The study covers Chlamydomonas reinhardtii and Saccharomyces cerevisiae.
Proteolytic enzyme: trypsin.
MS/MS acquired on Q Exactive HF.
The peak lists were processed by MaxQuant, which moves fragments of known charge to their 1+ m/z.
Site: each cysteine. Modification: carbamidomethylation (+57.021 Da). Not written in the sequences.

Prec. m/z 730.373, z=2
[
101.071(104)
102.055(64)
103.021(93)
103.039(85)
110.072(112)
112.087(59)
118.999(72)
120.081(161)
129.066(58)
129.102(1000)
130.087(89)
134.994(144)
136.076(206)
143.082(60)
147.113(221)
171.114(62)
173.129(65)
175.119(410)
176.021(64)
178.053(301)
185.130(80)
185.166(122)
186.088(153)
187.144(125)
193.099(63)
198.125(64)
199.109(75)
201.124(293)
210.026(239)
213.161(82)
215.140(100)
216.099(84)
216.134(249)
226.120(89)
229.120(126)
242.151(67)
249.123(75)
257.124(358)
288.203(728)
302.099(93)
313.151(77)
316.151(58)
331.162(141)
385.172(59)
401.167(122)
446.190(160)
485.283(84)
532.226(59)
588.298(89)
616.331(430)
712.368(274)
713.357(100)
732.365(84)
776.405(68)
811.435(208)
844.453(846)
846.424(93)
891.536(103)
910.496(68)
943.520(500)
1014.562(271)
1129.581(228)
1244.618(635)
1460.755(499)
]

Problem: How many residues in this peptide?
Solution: The peptide has 13 residues.

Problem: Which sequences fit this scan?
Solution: SKDDAVIDVNDLR (confident, 99%)

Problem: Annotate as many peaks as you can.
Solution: y7 = 844.453 | y2 = 288.203 | y11 = 1244.618 | y8 = 943.520 | y1 = 175.119 | int. ID-28 = 201.124 | y9 = 1014.562 | b2 = 216.134 | y10 = 1129.581 | b4 = 446.190 | b3 = 331.162 | int. ID = 229.120 | int. DDAV = 401.167 | int. VI-28 = 185.166 | y6-18 = 713.357 | int. DDA = 302.099 | int. VI = 213.161 | b3-18 = 313.151 | b2-17 = 199.109 | b2-18 = 198.125 | int. AV = 171.114 | imm R-17 = 112.087

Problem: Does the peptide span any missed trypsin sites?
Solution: 1, located after K2.

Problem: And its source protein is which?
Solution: Signal peptidase complex subunit 3 (SPC3, Q12133, Saccharomyces cerevisiae), residues 120 to 132.

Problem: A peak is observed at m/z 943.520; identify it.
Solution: m/z 943.520, ion y8, the last 8 residues (VIDVNDLR), charge 1+.